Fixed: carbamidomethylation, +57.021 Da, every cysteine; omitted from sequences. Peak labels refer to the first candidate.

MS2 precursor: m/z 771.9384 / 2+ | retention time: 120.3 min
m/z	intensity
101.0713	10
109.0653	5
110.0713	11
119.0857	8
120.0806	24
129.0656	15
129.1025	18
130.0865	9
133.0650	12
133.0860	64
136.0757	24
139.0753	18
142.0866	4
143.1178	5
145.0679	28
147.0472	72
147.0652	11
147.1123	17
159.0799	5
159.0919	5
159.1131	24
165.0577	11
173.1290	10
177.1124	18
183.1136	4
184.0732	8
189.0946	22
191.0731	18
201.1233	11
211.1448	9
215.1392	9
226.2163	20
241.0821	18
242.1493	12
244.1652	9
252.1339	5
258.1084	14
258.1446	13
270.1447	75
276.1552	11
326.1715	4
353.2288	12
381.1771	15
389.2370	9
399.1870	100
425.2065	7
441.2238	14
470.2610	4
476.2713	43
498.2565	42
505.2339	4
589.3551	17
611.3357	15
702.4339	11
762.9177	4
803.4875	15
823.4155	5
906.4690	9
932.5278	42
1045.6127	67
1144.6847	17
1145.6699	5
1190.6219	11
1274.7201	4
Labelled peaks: y1 (147.1123) | y2 (276.1552) | y3 (389.2370) | y4 (476.2713) | y5 (589.3551) | y6 (702.4339) | y7 (803.4875) | y8 (932.5278) | y9 (1045.6127) | y10 (1144.6847) | b1 (142.0866) | b2 (270.1447) | b3 (399.1870) | b4 (498.2565) | b5 (611.3357) | y1-H2O (129.1025) | y1-NH3 (130.0865) | y2-H2O (258.1446) | b2-H2O (252.1339) | b3-H2O (381.1771) | b7-H2O (823.4155) | a2 (242.1493) | a4 (470.2610) | LS-CO internal (173.1290) | LS-H2O internal (183.1136) | LS internal (201.1233) | TL internal (215.1392) | QE internal (258.1084) | immonium Q (101.0713)
Ranked matches:
1. (fo)-LQEVIETLLSLEK | fairly confident, 90%
Modified residues: formylation on the N-terminus
Elemental formula: C69H119N15O24
Monoisotopic mass: 1541.8552 Da
Bonds covered: 12 of 12
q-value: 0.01
Precursor neutral mass: 1541.862 Da
Order not shown by the fragments: none

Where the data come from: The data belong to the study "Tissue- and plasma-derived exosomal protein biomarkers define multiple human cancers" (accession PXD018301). Organisms in this study: Homo sapiens and Mus musculus. Recorded for this sample: strain: 4T1 (breast cancer cell line); material: exosomes from cell culture supernatant; extract: sequential ultracentrifugation, tryptic digest. The proteins were cleaved with trypsin. Peptide fragmentation: HCD.